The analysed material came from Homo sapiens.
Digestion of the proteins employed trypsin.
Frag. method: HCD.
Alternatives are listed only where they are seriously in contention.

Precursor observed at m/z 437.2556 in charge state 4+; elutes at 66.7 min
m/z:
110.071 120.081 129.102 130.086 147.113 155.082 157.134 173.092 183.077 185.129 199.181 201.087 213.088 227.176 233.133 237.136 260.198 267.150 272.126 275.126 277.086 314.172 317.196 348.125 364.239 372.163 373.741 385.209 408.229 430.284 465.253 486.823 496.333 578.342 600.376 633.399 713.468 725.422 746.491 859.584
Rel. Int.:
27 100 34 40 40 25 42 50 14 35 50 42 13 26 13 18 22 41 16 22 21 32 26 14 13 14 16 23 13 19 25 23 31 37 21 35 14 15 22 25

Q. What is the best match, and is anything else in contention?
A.
#1 LAEAEM[Oxidation]LLLLHHVLK | 99%

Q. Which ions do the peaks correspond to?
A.
110.071	imm H
129.102	y1-H2O
130.086	y1-NH3
147.113	y1
157.134	a2
185.129	b2
260.198	y2
272.126	internal AEA
314.172	b3
317.196	y5^2+
348.125	internal AEM[Oxidation]
373.741	y6^2+
385.209	b4
430.284	y7^2+
486.823	y8^2+

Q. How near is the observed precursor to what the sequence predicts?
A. By calculation the m/z is 437.2550, which means an error of +1.3 ppm.

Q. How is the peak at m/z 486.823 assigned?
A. The peak at m/z 486.823 is y8^2+: the last 8 residues (LLLHHVLK), charge 2+.

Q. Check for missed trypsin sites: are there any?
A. Zero missed sites.